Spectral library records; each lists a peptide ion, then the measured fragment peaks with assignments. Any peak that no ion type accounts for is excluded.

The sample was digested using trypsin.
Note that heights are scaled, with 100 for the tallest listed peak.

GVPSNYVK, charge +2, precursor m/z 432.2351
moz=60.045 relInt=1 id=imm S | moz=70.065 relInt=79 id=imm P | moz=72.081 relInt=38 id=imm V
moz=84.081 relInt=12 id=imm K-NH3 | moz=87.055 relInt=2 id=imm N | moz=129.102 relInt=100 id=a2
moz=130.086 relInt=12 id=y1-NH3 | moz=136.076 relInt=10 id=imm Y | moz=147.113 relInt=18 id=y1
moz=157.097 relInt=19 id=b2 | moz=167.083 relInt=1 id=internal PS-H2O | moz=185.092 relInt=2 id=internal PS
moz=202.082 relInt=2 id=internal SN | moz=246.182 relInt=2 id=y2 | moz=250.119 relInt=1 id=internal NY-CO
moz=278.114 relInt=2 id=internal NY | moz=281.124 relInt=2 id=internal PSN-H2O | moz=299.135 relInt=8 id=internal PSN
moz=354.189 relInt=8 id=y6^2+ | moz=365.145 relInt=4 id=internal SNY | moz=409.243 relInt=2 id=y3
moz=462.199 relInt=11 id=internal PSNY | moz=523.286 relInt=6 id=y4 | moz=561.267 relInt=4 id=internal PSNYV
moz=610.319 relInt=21 id=y5 | moz=707.373 relInt=13 id=y6
Reliability: 99%

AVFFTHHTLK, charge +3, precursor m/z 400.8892
moz=84.081 relInt=43 id=imm K-NH3 | moz=86.097 relInt=67 id=imm L/I | moz=101.108 relInt=2 id=imm K
moz=110.071 relInt=23 id=imm H | moz=120.081 relInt=100 id=imm F | moz=129.102 relInt=51 id=y1-H2O
moz=130.086 relInt=35 id=y1-NH3 | moz=143.118 relInt=94 id=a2 | moz=147.113 relInt=48 id=y1
moz=171.113 relInt=17 id=b2 | moz=215.139 relInt=2 id=internal TL | moz=239.115 relInt=9 id=internal TH
moz=260.196 relInt=15 id=y2 | moz=267.150 relInt=22 id=internal FF-CO | moz=275.124 relInt=6 id=internal HH
moz=295.144 relInt=3 id=internal FF | moz=361.246 relInt=2 id=y3 | moz=376.174 relInt=3 id=internal THH
moz=477.222 relInt=3 id=internal THHT | moz=480.293 relInt=6 id=y4-H2O | moz=498.305 relInt=10 id=y4
moz=617.362 relInt=2 id=y5-H2O | moz=635.359 relInt=2 id=y5 | moz=718.396 relInt=2 id=y6-H2O
moz=736.408 relInt=9 id=y6
Reliability: 99%

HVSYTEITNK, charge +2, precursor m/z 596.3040
moz=84.081 relInt=17 id=imm K-NH3 | moz=86.096 relInt=15 id=imm L/I | moz=87.055 relInt=3 id=imm N
moz=110.071 relInt=95 id=imm H | moz=129.102 relInt=35 id=y1-H2O | moz=130.086 relInt=9 id=y1-NH3
moz=147.113 relInt=15 id=y1 | moz=209.139 relInt=100 id=a2 | moz=215.138 relInt=2 id=internal IT
moz=237.134 relInt=65 id=b2 | moz=244.129 relInt=7 id=y2-NH3 | moz=261.155 relInt=16 id=y2
moz=324.167 relInt=3 id=b3 | moz=344.181 relInt=2 id=y6-H2O^2+ | moz=345.180 relInt=2 id=y3-NH3
moz=362.204 relInt=17 id=y3 | moz=475.286 relInt=6 id=y4 | moz=481.192 relInt=3 id=internal SYTE
moz=588.269 relInt=2 id=b5 | moz=604.332 relInt=3 id=y5 | moz=705.384 relInt=2 id=y6
moz=717.317 relInt=9 id=b6 | moz=802.409 relInt=2 id=a7 | moz=830.398 relInt=3 id=b7
moz=913.445 relInt=2 id=b8-H2O | moz=955.472 relInt=32 id=y8 | moz=1054.536 relInt=7 id=y9
Reliability: 99%

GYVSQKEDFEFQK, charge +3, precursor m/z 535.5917
moz=120.081 relInt=23 id=imm F | moz=129.102 relInt=46 id=y1-H2O | moz=130.087 relInt=15 id=y1-NH3
moz=136.076 relInt=80 id=imm Y | moz=147.113 relInt=23 id=y1 | moz=193.097 relInt=100 id=a2
moz=221.092 relInt=26 id=b2 | moz=257.161 relInt=6 id=y2-H2O | moz=258.146 relInt=10 id=y2-NH3
moz=275.171 relInt=6 id=y2 | moz=422.240 relInt=8 id=y3 | moz=551.283 relInt=6 id=y4
moz=698.352 relInt=9 id=y5 | moz=813.384 relInt=7 id=y6 | moz=942.419 relInt=15 id=y7
moz=1070.518 relInt=14 id=y8
Reliability: 99%

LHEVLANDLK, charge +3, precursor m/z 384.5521
moz=84.081 relInt=14 id=imm K-NH3 | moz=86.096 relInt=100 id=imm L/I | moz=87.055 relInt=3 id=imm N
moz=110.071 relInt=6 id=imm H | moz=129.102 relInt=12 id=y1-H2O | moz=130.086 relInt=6 id=y1-NH3
moz=147.113 relInt=16 id=y1 | moz=186.088 relInt=2 id=internal AN | moz=230.076 relInt=7 id=internal ND
moz=242.186 relInt=2 id=y2-H2O | moz=251.150 relInt=28 id=b2 | moz=260.196 relInt=21 id=y2
moz=267.107 relInt=3 id=internal HE | moz=301.114 relInt=15 id=internal AND | moz=362.184 relInt=2 id=b3-H2O
moz=375.224 relInt=3 id=y3 | moz=380.192 relInt=38 id=b3 | moz=451.268 relInt=2 id=a4
moz=472.235 relInt=1 id=y4-NH3 | moz=479.260 relInt=20 id=b4 | moz=489.264 relInt=10 id=y4
moz=543.275 relInt=2 id=y5-NH3 | moz=560.305 relInt=16 id=y5 | moz=592.343 relInt=8 id=b5
Reliability: 99%